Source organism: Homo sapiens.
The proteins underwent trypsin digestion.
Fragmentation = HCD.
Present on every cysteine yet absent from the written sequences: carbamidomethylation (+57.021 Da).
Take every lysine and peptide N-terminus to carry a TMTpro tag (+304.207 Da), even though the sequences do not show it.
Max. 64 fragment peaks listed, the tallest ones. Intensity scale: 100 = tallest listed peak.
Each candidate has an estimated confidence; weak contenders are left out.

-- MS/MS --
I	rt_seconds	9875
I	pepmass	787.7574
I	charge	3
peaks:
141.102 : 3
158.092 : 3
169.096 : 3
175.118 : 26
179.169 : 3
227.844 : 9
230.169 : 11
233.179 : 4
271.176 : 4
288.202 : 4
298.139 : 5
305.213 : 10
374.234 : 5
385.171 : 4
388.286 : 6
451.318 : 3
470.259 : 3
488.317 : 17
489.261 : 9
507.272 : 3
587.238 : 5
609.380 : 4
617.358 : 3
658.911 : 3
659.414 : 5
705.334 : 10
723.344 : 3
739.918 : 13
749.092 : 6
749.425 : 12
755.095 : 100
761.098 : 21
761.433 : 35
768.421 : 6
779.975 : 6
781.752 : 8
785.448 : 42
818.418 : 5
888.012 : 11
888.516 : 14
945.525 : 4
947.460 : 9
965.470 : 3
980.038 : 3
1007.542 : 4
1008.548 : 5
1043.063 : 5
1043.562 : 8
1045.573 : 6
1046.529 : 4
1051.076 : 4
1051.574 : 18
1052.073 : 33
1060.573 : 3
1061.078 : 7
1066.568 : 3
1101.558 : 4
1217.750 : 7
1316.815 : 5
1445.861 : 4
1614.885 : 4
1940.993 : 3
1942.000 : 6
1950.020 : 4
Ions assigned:
ion	m/z
PA-CO internal	141.102
y1-NH3	158.092
PA internal	169.096
y1	175.118
y2-NH3	271.176
y2	288.202
PAE internal	298.139
tag ion	305.213
PAES internal	385.171
y4	488.317
b2-H3PO4	489.261
b2	587.238
y8++	609.380
y5	617.358
y9++	658.911
b4-H3PO4	705.334
b8-H3PO4++	739.918
p-H3PO4+++	755.095
y7-NH3	768.421
y11++	779.975
p-H2O+++	781.752
y7	785.448
b5-H3PO4	818.418
y13++	888.012
y13++ iso1	888.516
y14++	945.525
b6-H3PO4	947.460
b7-H3PO4	1046.529
y8	1217.750
y9	1316.815
y10	1445.861
Likeliest peptide: S(ph)DSELEVKPAESLLR
Posterior probability: 98%
Could also be: none in contention
Modified residues: phosphorylation on S1 | Theoretical neutral mass: 2360.2486 Da | Explained intensity: 58% | Bond coverage: 11 of 14 | Source protein: Phosphatidate phosphatase LPIN2 (LPIN2, Q92539) | Order taken from the database: S3-E4, P9-A10, S12-L13